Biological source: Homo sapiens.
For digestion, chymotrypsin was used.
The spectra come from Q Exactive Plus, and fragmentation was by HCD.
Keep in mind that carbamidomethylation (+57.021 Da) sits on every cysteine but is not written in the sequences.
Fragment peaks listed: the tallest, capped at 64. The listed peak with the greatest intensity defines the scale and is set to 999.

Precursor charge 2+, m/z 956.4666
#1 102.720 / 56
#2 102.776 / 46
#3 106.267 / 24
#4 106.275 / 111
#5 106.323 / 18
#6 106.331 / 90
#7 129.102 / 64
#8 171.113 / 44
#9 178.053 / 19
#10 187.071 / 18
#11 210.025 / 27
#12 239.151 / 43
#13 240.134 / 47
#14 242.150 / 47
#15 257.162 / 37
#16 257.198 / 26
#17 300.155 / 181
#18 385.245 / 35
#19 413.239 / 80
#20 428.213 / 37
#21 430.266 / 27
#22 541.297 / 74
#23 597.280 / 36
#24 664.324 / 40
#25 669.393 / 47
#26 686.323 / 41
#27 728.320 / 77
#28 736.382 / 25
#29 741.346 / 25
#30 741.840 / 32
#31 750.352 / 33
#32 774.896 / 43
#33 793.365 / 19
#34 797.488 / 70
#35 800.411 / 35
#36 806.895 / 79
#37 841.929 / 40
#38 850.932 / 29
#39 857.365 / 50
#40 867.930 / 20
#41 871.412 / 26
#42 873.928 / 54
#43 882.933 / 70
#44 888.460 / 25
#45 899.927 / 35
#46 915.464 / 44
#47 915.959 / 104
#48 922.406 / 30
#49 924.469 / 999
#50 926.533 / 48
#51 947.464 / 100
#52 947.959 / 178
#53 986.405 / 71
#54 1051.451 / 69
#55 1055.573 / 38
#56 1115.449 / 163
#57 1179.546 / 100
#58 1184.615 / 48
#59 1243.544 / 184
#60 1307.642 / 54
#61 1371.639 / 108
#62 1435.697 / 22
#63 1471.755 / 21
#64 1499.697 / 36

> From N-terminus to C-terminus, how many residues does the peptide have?
It contains 15 residues.

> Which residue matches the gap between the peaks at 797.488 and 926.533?
The difference is 129.045, which corresponds to glutamate (E), residue mass 129.043.

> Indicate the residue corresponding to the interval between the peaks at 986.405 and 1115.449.
The step is 129.044; glutamate (E) has residue mass 129.043 and matches it.

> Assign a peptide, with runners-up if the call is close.
LGELQKKEEEMRQM[Oxidation]F
Match confidence: 99%

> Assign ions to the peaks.
precursor-CH4SO++ 924.469 | y9 1243.544 | b3 300.155 | precursor-NH3++ 947.959 | y8 1115.449 | y10 1371.639 | y9-CH4SO 1179.546 | precursor-H2O++ 947.464 | b4 413.239 | y12++ 806.895 | y5 728.320 | b5 541.297 | y7 986.405 | b7 797.488 | y8-CH4SO 1051.451 | y10-CH4SO 1307.642 | b14++ 873.928 | y6 857.365 | b8 926.533 | b10 1184.615 | internal LQ 242.150 | b6 669.393 | b2 171.113 | y12-CH4SO++ 774.896 | y10++ 686.323 | y5-CH4SO 664.324 | b9 1055.573 | internal GELQ 428.213 | internal QK 257.162 | y4 597.280 | y11 1499.697 | b13++ 800.411 | a4 385.245 | y14++ 899.927 | y11++ 750.352 | y11-NH3++ 741.840 | y7-CH4SO 922.406 | internal KK 257.198 | y13++ 871.412 | b12++ 736.382 | y11-H2O++ 741.346 | y11-CH4SO 1435.697 | b12 1471.755 | y14-CH4SO++ 867.930 | y6-CH4SO 793.365 | internal GE 187.071

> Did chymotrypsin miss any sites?
2 skipped, after L1 and L4.

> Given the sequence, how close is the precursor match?
A theoretical m/z of 956.4688 puts the error at -2.3 ppm.

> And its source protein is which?
Septin-6 (SEPTIN6, Q14141), residues 332 to 346; number of other genes with the same peptide: 1.

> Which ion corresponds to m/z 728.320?
Assignment for m/z 728.320: y5, i.e. the last 5 residues (MRQMF), charge 1+.